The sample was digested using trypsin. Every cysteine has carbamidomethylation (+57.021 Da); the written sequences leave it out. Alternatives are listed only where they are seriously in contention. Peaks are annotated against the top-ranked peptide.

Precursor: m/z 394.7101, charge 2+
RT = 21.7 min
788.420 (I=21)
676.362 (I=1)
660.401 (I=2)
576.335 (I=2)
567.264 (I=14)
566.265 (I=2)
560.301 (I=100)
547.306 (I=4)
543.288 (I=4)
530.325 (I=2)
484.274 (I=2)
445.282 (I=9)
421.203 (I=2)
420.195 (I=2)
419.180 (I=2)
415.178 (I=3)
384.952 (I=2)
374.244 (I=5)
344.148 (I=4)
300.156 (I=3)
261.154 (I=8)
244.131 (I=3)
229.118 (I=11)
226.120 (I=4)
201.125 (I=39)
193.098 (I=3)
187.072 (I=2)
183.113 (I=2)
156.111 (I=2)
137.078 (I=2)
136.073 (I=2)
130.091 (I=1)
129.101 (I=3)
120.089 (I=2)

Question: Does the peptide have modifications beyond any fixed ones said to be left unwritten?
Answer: The answer is no.

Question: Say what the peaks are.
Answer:
| m/z | ion |
|---|---|
| 261.154 | y2 |
| 374.244 | y3 |
| 445.282 | y4 |
| 560.301 | y5 |
| 229.118 | b2 |
| 344.148 | b3 |
| 415.178 | b4 |
| 129.101 | y1-H2O |
| 244.131 | y2-NH3 |
| 543.288 | y5-NH3 |
| 201.125 | a2 |
| 187.072 | DA internal |
| 300.156 | IDA internal |

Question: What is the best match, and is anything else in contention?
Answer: DIDALNK (confidence 0.98)